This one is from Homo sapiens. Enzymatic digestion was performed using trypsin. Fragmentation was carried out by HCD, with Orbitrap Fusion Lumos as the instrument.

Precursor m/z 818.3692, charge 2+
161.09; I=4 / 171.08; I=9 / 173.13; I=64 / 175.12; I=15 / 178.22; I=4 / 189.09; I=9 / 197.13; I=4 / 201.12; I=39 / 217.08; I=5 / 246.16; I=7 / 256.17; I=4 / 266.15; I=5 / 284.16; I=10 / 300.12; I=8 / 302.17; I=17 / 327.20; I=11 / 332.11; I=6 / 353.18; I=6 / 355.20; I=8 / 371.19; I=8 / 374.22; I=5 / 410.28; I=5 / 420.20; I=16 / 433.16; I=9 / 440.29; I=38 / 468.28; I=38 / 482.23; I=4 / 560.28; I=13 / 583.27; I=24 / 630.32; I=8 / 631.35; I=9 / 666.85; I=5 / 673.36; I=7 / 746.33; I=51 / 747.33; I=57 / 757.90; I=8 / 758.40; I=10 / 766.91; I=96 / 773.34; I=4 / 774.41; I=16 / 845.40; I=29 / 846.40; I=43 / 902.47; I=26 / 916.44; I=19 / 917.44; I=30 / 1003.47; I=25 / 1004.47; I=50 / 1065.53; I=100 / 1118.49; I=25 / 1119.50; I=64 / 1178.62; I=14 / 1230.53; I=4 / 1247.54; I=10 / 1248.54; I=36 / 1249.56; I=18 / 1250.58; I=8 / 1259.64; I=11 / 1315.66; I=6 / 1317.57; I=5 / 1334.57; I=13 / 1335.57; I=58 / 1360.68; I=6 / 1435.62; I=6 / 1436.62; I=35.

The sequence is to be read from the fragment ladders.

With a charge of 2+, the precursor at m/z 818.3692 amounts to 1634.724 Da as a neutral molecule.

Starting from water plus a proton (19.018), the y series reads from the C-terminus:
y1 175.12: +156.10 = R
y2 246.16: +71.04 = A
y 420.20: +174.04 = a gap of unknown composition
y 583.27: +163.07 = Y
y 746.33: +163.06 = Y
y 845.40: +99.07 = V
y 916.44: +71.04 = A
y 1003.47: +87.03 = S
y 1118.49: +115.02 = D
y 1247.54: +129.05 = E
y 1334.57: +87.03 = S
y 1435.62: +101.05 = T
From the last y ion to the intact peptide (MH+): 200.11 = possibly L/I + S, or T + V

Series: b; read from: N-terminus; start: a proton (1.007):
b2 201.12: +200.11 = possibly L/I + S, or T + V
b3 302.17: +101.05 = T

What the steps support is (200.11 Da)TSEDSAVYY(174.04 Da)AR; they leave the rest open.

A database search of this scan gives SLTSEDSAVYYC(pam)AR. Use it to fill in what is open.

200.11 = SL (calculated 200.116)
174.04 = C(pam) (calculated 174.046)
Calculated mass 1634.725 Da; observed 1634.724 Da.

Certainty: probable, 90%
Peak assignments: 173.13 [a2]; 746.33 [y5]; 201.12 [b2]; 845.40 [y6]; 1003.47 [y8]; 1118.49 [y9]; 583.27 [y4]; 916.44 [y7]; 302.17 [b3]; 420.20 [y3]; 175.12 [y1]; 1334.57 [y11]; 1247.54 [y10]; 284.16 [b3-H2O]; 433.16 [int(TSED)]; 371.19 [b4-H2O]; 246.16 [y2]; 1435.62 [y12]; 332.11 [int(SED)]; 773.34 [b8-H2O]